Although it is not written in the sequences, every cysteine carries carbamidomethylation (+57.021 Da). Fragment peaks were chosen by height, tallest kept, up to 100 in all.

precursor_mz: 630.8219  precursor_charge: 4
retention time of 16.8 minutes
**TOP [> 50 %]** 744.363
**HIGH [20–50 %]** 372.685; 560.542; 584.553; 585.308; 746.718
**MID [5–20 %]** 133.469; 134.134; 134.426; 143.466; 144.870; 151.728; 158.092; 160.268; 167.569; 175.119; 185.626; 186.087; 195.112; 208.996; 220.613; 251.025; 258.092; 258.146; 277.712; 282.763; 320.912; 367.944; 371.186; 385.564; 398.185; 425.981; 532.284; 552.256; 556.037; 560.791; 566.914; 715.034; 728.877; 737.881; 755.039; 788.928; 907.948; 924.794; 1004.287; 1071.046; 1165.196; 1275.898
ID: NAPPPTKPVETQTQSTVPDKNDR - 90%
Mods: none
Monoisotopic mass: 2519.2616 Da
Mass error: -1.2 ppm
Matched intensity: 39%
Cleavages seen: 7 of 22
Source protein: LPS-assembly lipoprotein LptM (lptM, P0ADN8)
Observed mass: 2519.258 Da
Identified fragments: a(2) (158.092) | y(1) (175.119) | b(2) (186.087) | y(6)(2+) (372.685) | y(4) (532.284) | y(21)(4+) (584.553) | y(6) (744.363) | y(20)(3+) (746.718) | y(16)(2+) (907.948) | y(19)(2+) (1071.046)

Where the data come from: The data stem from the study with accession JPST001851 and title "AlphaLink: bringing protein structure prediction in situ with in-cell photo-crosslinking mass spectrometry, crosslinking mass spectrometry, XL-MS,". The sample was taken from Escherichia coli. Sample details: run type: fraction series; strain: K12; material: cells; treatment: photo-leucine labelling and in-cell UV crosslinking; dose: 0.75 mM photo-leucine; time: 22 h growth; medium: M9 minimal medium with 0.2% glucose; extract: membrane fraction, crosslinked peptides enriched by SCX and SEC; fraction: SCX20_SEC6. Protease used: trypsin. Mass spectrometer used: Orbitrap Fusion Lumos.